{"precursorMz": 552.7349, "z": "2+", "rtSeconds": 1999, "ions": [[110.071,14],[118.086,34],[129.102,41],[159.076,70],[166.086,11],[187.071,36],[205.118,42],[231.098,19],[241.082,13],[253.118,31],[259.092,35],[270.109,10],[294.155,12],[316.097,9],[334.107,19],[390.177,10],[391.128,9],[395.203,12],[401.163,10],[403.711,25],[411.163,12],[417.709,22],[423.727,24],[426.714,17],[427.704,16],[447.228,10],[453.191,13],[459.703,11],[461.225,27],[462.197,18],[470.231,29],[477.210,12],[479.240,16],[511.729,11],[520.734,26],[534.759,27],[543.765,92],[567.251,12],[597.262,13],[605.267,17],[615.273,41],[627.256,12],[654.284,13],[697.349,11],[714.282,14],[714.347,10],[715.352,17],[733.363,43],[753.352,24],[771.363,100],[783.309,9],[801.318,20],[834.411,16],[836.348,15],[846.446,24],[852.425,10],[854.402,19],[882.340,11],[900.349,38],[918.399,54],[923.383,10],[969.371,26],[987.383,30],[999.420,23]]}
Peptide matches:
1. DAM[Oxidation]GVHTGDSV 99%
Chemical formula: C43H69N13O19S
Calculated mass: 1103.4553 Da
Precursor error: -0.1 ppm
Matched intensity: 50%
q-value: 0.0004
Source protein: Carbamoyl-phosphate synthase [ammonia], mitochondrial (CPS1, P31327)
Residues: 654-664
Taxon: Homo sapiens
Precursor neutral mass: 1103.455 Da
Peak annotations:
118.086,y1
205.118,y2
615.273,y6
714.347,y7
771.363,y8
918.399,y9
459.703,y9^2
187.071,b2
334.107,b3
391.128,b4
627.256,b6
900.349,b9
987.383,b10
597.262,y6-H2O
753.352,y8-H2O
854.402,y9-CH4SO
427.704,y9-CH4SO^2
270.109,b3-CH4SO
316.097,b3-H2O
836.348,b9-CH4SO
882.340,b9-H2O
923.383,b10-CH4SO
969.371,b10-H2O
159.076,a2
520.734,prec-CH4SO^2
294.155,internal-GVH
395.203,internal-GVHT
411.163,internal-HTGD
110.071,immonium H
Likely co-fragmented peptide: EEIKQSHSF, charge 2, m/z 552.77; its peaks: y1 166.086, y2 253.118, b2 259.092, y3 390.177, y4 477.210, y5 605.267, y6 733.363, y7 846.446, b7 852.425

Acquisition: The origin of the sample is Homo sapiens. Which protease was used? None; the peptides were measured undigested. Fragmentation: HCD; instrument: Orbitrap Fusion Lumos.